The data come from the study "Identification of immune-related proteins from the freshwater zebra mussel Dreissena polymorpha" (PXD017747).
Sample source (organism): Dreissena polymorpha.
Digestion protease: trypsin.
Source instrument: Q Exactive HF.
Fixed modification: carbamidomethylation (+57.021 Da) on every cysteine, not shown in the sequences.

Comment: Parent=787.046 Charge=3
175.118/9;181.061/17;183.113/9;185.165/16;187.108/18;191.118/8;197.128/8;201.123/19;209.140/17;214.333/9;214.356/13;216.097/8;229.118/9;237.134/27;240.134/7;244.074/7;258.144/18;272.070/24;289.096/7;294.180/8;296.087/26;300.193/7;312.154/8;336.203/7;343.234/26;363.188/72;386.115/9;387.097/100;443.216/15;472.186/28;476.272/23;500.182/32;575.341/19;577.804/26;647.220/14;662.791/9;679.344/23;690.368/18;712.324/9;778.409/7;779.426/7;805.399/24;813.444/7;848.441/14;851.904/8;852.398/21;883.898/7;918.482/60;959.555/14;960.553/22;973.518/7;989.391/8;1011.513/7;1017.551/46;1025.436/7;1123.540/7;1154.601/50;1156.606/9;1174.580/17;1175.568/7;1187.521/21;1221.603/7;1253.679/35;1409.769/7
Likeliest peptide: QCDLM(+15.99)ATNGVVHVIDDVISEK, confident
Elemental formula: C98H163N27O36S2
Backbone bonds with an ion: 12 of 20
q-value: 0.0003
Residues the ladder does not order: Q1-C2, D3-M5, A6-N8, G9-V10, S19-K21
Fragment ions:
175.118/9 n/a;181.061/17 n/a;183.113/9 internal IS-H2O;185.165/16 n/a;187.108/18 n/a;191.118/8 n/a;197.128/8 n/a;201.123/19 internal IS;209.140/17 internal VH-CO;214.333/9 n/a;214.356/13 n/a;216.097/8 internal TN;229.118/9 internal DL;237.134/27 internal VH;240.134/7 n/a;244.074/7 n/a;258.144/18 y2-H2O;272.070/24 b2-NH3;289.096/7 b2;294.180/8 n/a;296.087/26 n/a;300.193/7 internal VIS;312.154/8 n/a;336.203/7 internal VVH;343.234/26 n/a;363.188/72 y3;386.115/9 b3-H2O;387.097/100 b3-NH3;443.216/15 internal VIDD;472.186/28 n/a;476.272/23 y4;500.182/32 b4-NH3;575.341/19 y5;577.804/26 y10++;647.220/14 b5-NH3;662.791/9 b12-H2O++;679.344/23 n/a;690.368/18 y6;712.324/9 b13-H2O++;778.409/7 n/a;779.426/7 n/a;805.399/24 y7;813.444/7 n/a;848.441/14 y16++;851.904/8 n/a;852.398/21 n/a;883.898/7 b16-H2O++;918.482/60 y8;959.555/14 n/a;960.553/22 n/a;973.518/7 n/a;989.391/8 b9-H2O;1011.513/7 n/a;1017.551/46 y9;1025.436/7 n/a;1123.540/7 n/a;1154.601/50 y10;1156.606/9 n/a;1174.580/17 n/a;1175.568/7 n/a;1187.521/21 b11-H2O;1221.603/7 n/a;1253.679/35 y11;1409.769/7 y13